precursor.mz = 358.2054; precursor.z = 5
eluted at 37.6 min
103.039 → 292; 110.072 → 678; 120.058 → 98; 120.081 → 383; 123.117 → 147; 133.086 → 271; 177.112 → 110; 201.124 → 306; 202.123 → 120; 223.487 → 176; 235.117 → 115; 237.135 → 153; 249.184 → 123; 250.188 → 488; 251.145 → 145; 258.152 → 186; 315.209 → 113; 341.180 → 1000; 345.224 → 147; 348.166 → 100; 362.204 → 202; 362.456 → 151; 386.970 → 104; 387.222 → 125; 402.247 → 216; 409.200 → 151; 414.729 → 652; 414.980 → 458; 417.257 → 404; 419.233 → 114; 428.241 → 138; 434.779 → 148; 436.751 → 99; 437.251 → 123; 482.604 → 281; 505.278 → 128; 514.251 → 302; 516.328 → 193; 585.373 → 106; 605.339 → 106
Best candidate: LEVHVSLHQDLVNRK
Match confidence: confident
Theoretical neutral mass: 1785.9850 Da
Protein: Protein RRP5 homolog (PDCD11, Q14690)
Taxon: Homo sapiens
Stretches of unproven order: L1-V3, H4-V5, S6-L7, Q9-D10, N13-K15
Annotated peaks:
110.072 → Imm-H
315.209 → y5^2
417.257 → y3
428.241 → y7-NH3^2
436.751 → y7^2
437.251 → internal-HVSL
482.604 → y12^3
505.278 → y8^2
516.328 → y4
605.339 → y10^2

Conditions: Organism of origin: Homo sapiens. Sample details: strain: Jurkat; extract: K-GG peptide immunoprecipitation; method: SILAC triple labelling (light/medium/heavy), basic reversed-phase fractionation; fraction: basic reversed-phase fraction 8. The proteins were cleaved with trypsin. Ions fragmented via HCD.